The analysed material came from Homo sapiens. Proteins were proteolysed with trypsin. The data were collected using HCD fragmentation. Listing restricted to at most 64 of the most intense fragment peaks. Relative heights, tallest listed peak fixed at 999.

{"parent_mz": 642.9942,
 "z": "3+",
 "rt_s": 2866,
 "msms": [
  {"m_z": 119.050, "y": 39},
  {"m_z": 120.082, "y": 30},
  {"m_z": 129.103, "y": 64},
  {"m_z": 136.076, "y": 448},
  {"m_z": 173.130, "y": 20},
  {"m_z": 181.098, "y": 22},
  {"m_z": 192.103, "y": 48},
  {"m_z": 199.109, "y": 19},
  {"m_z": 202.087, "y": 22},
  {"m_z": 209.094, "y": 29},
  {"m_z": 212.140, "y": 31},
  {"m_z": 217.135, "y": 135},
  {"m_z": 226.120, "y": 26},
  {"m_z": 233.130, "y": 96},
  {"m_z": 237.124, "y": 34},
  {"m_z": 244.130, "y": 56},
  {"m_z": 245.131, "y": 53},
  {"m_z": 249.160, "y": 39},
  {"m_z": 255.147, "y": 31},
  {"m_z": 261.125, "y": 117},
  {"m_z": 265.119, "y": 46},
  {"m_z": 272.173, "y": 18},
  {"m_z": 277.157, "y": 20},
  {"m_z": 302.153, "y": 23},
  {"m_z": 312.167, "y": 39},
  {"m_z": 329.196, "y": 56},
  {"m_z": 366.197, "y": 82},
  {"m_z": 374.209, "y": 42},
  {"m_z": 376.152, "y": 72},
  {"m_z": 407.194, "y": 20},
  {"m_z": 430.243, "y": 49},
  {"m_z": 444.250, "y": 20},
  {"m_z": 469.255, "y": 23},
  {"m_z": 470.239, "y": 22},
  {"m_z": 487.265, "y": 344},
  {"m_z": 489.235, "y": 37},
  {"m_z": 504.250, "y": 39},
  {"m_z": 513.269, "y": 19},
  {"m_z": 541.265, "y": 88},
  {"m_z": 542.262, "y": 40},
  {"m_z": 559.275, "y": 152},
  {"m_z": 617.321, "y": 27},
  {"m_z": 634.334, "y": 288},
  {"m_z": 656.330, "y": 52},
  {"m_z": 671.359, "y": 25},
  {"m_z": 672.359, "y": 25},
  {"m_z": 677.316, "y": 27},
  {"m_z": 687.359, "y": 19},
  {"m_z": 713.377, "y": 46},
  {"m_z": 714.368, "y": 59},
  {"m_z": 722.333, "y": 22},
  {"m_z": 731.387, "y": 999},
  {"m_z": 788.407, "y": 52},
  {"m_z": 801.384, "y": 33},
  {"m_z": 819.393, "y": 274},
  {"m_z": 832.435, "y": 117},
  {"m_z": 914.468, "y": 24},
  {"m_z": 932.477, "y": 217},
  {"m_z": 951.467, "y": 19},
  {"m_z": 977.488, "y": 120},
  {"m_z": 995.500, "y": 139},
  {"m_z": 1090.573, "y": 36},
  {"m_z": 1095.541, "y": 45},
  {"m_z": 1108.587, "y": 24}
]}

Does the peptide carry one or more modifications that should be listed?
No, there is none to report.

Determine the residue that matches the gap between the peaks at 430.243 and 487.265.
The residue matching the gap of 57.022 is glycine (G), residue mass 57.021.

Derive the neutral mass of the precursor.
1925.961 Da = 3 × (m/z − 1.00728).

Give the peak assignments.
y2 272.173, y3 329.196, y4 430.243, y5 487.265, y6 634.334, y7 731.387, y7 2+ 366.197, y8 832.435, y9 995.500, y10 1108.587, b2 244.130, b4 444.250, b5 559.275, b6 656.330, b7 819.393, b8 932.477, b9 1095.541, y2-NH3 255.147, y3-NH3 312.167, y5-H2O 469.255, y5-NH3 470.239, y7-H2O 713.377, y7-NH3 714.368, y9-H2O 977.488, y10-H2O 1090.573, b2-H2O 226.120, b5-H2O 541.265, b7-H2O 801.384, b8-H2O 914.468, internal-TP-H2O 181.098, internal-TP 199.109, internal-PF-CO 217.135, internal-PY-CO 233.130, internal-YT-CO 237.124, internal-PF 245.131, internal-YI-CO 249.160, internal-PY 261.125, internal-YT 265.119, internal-YI 277.157, internal-PFG 302.153, internal-PYI 374.209, internal-DPY 376.152, internal-IDPY 489.235, imm F 120.082, imm Y 136.076

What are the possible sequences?
KDSIDPYIYTPFGTGPR
Reliability: 0.99